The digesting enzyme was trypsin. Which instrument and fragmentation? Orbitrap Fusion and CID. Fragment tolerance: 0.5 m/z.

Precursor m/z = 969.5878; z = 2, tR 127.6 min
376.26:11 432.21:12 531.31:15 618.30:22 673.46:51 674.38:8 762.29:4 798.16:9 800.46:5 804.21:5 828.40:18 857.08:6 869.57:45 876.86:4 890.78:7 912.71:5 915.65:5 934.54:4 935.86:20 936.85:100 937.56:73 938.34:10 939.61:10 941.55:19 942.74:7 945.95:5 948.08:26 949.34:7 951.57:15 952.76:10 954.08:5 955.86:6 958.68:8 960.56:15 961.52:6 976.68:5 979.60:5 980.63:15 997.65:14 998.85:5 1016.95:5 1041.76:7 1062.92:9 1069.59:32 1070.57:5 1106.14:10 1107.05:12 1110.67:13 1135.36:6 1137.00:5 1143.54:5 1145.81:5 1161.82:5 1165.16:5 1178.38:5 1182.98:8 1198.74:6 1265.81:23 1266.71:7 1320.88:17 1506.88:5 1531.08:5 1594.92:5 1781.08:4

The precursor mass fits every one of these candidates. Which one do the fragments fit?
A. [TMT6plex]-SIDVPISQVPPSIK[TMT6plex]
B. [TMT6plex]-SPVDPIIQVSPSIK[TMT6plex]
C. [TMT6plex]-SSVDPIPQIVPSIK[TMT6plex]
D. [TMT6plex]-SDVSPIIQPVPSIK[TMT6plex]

D - [TMT6plex]-SDVSPIIQPVPSIK[TMT6plex].

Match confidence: 99%
Peak labels: 673.46 is y4 | 869.57 is y6 | 1069.59 is b8 | 1265.81 is b10 | 618.30 is b4 | 941.55 is b7 | 828.40 is b6 | 1320.88 is y10 | 960.56 is precursor-18^2+ | 980.63 is y7-17 | 531.31 is b3 | 997.65 is y7 | 1110.67 is y8 | 432.21 is b2 | 376.26 is y1 | 674.38 is y4 13C | 942.74 is b7 13C | 1266.71 is b10 13C | 800.46 is a6 | 998.85 is y7 13C | 1506.88 is y12 | 979.60 is y7-18 | 1070.57 is b8 13C